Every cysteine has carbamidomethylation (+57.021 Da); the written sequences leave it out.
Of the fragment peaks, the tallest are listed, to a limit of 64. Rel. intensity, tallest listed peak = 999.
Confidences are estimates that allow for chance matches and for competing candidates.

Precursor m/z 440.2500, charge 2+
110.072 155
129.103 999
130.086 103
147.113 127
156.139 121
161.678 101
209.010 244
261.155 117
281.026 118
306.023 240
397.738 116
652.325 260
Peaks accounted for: {"y1-H2O": 129.103, "y1-NH3": 130.086, "y1": 147.113, "y2": 261.155, "y5": 652.325}
Likeliest peptide: KVYDLNK
Confidence: secure
Could also be: none found
Modifications: none; Matched intensity: 59%; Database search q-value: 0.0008; Taxon: Homo sapiens; Precursor neutral mass: 878.485 Da

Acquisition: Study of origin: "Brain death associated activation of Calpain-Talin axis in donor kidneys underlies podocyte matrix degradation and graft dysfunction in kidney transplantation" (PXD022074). The origin of the sample is Homo sapiens. Recorded for this sample: run type: fraction series; material: kidney cortex biopsy, pooled; fraction: gel slice 15. Proteolytic enzyme: trypsin. These spectra were measured on Q Exactive HF.